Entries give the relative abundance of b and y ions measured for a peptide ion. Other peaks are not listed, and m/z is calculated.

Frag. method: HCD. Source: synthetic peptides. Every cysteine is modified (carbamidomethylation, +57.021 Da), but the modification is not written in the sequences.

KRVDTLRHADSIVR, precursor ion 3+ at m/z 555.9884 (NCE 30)
175.119 <49> = y1
285.203 <7> = b2
399.217 <8> = y7++
435.269 <35> = b7++
474.303 <52> = y4
499.299 <45> = b4
533.809 <5> = y9++
584.333 <86> = y10++
589.330 <9> = y5
596.831 <100> = b10++
660.367 <7> = y6
691.381 <29> = y12++
696.889 <35> = b12++
746.423 <49> = b13++
797.426 <22> = y7

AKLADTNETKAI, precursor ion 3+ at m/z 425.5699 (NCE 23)
132.102 <49> = y1
200.139 <50> = b2
203.139 <15> = y2
250.147 <13> = b5++
281.166 <5> = y5++
300.671 <19> = b6++
313.223 <17> = b3
331.234 <33> = y3
338.187 <14> = y6++
357.693 <13> = b7++
384.261 <24> = b4
388.711 <6> = y7++
422.214 <11> = b8++
432.282 <100> = y4
499.287 <57> = b5
536.785 <5> = b10++
561.324 <84> = y5
572.304 <24> = b11++
600.335 <38> = b6
675.367 <24> = y6
714.378 <33> = b7
891.442 <9> = y8
944.468 <14> = b9

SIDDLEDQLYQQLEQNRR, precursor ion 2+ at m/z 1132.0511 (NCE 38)
175.119 <26> = y1
201.123 <20> = b2
316.150 <11> = b3
331.220 <2> = y2
431.177 <25> = b4
445.263 <2> = y3
544.261 <6> = b5
573.322 <10> = y4
617.818 <5> = y9++
673.304 <3> = b6
674.360 <7> = y10++
702.364 <3> = y5
738.389 <100> = y11++
788.331 <3> = b7
795.903 <17> = y12++
815.448 <3> = y6
860.424 <5> = y13++
916.389 <4> = b8
916.966 <46> = y14++
943.507 <4> = y7
974.480 <23> = y15++
1029.474 <4> = b9
1031.993 <4> = y16++
1071.565 <3> = y8
1234.629 <4> = y9
1347.713 <1> = y10

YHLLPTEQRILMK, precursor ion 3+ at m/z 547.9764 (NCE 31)
147.113 <20> = y1
278.153 <11> = y2
301.130 <80> = b2
363.203 <1> = b6++
391.237 <3> = y3
394.744 <12> = y6++
414.214 <31> = b3
459.265 <1> = y7++
504.321 <1> = y4
509.789 <2> = y8++
527.298 <11> = b4
558.316 <100> = y9++
569.804 <4> = b9++
614.858 <36> = y10++
626.346 <6> = b10++
671.400 <49> = y11++
682.888 <10> = b11++
725.398 <3> = b6
739.929 <5> = y12++
748.408 <4> = b12++
788.481 <4> = y6
854.441 <2> = b7
917.524 <3> = y7
1018.571 <4> = y8
1115.624 <16> = y9
1228.708 <1> = y10

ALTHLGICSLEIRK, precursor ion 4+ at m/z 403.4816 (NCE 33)
147.113 <5> = y1
185.128 <11> = b2
208.653 <4> = y3++
273.174 <3> = y4++
297.174 <1> = b6++
303.214 <10> = y2
329.716 <9> = y5++
353.716 <1> = b7++
373.232 <8> = y6++
416.298 <57> = y3
423.235 <4> = b4
442.583 <17> = y11+++
453.247 <26> = y7++
476.266 <9> = y12+++
509.789 <4> = y8++
513.961 <1> = y13+++
536.319 <2> = b5
538.300 <18> = y9++
545.341 <100> = y4
593.341 <9> = b6
594.842 <19> = y10++
654.853 <1> = b12++
658.425 <38> = y5
663.372 <8> = y11++
706.425 <3> = b7
713.895 <2> = y12++
745.457 <54> = y6
866.455 <1> = b8
905.487 <23> = y7
1018.571 <1> = y8
1075.593 <6> = y9
1188.677 <2> = y10

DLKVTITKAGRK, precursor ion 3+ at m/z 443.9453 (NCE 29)
147.113 <18> = y1
216.140 <5> = y4++
229.118 <19> = b2
280.187 <11> = y5++
303.214 <1> = y2
330.711 <17> = y6++
357.213 <2> = b3
360.235 <13> = y3
387.253 <6> = y7++
431.272 <57> = y4
437.777 <24> = y8++
456.282 <6> = b4
485.800 <3> = b9++
487.311 <84> = y9++
551.359 <100> = y10++
557.329 <15> = b5
559.367 <23> = y5
592.362 <4> = b11++
607.901 <1> = y11++
660.415 <18> = y6
670.413 <10> = b6
771.461 <3> = b7
773.499 <4> = y7
874.547 <5> = y8
973.615 <1> = y9

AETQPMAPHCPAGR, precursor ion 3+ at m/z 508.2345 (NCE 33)
175.119 <15> = y1
201.087 <33> = b2
232.140 <2> = y2
302.135 <6> = b3
303.178 <3> = y3
349.164 <23> = y6++
397.690 <44> = y7++
400.230 <28> = y4
430.193 <2> = b4
433.208 <20> = y8++
498.729 <11> = y9++
547.255 <100> = y10++
560.261 <18> = y5
611.284 <1> = y11++
661.808 <3> = y12++
697.320 <8> = y6
794.373 <49> = y7
865.410 <15> = y8
996.450 <5> = y9
1093.503 <14> = y10

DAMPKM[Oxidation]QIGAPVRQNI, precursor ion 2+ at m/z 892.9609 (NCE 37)
187.071 <17> = b2
246.145 <3> = y2
318.112 <4> = b3
530.305 <7> = y4
685.882 <4> = y12++
726.426 <52> = y6
734.409 <8> = y13++
797.463 <16> = y7
854.484 <100> = y8
967.568 <47> = y9
1095.627 <36> = y10
1242.662 <7> = y11

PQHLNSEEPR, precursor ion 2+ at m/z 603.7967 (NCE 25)
175.119 <7> = y1
226.119 <32> = b2
272.172 <54> = y2
363.178 <16> = b3
401.214 <6> = y3
476.262 <11> = b4
491.241 <100> = y8++
555.270 <17> = y9++
617.289 <5> = y5
731.332 <30> = y6
806.379 <5> = b7
844.416 <32> = y7
935.422 <39> = b8
981.475 <61> = y8